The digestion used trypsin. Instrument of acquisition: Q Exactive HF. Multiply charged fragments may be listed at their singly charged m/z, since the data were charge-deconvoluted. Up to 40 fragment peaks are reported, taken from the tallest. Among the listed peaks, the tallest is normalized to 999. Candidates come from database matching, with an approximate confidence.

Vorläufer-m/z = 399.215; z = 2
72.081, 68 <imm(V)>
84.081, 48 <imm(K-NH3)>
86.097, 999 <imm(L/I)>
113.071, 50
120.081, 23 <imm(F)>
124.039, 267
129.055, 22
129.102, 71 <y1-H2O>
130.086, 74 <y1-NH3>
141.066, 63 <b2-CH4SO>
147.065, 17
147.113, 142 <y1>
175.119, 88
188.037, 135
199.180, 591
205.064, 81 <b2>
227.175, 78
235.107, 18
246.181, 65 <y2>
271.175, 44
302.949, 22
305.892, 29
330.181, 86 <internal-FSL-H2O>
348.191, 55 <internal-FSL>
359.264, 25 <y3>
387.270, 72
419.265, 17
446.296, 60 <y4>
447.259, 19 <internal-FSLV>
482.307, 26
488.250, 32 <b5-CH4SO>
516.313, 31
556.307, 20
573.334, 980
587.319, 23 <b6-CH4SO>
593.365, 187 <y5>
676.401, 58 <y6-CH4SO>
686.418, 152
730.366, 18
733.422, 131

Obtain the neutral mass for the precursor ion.
Neutral mass: 796.415 Da; formula: (m/z − 1.00728) × 2.

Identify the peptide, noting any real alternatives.
GM[Oxidation]FSLVK (99%)

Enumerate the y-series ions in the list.
y1, y2, y3, y4 and y5.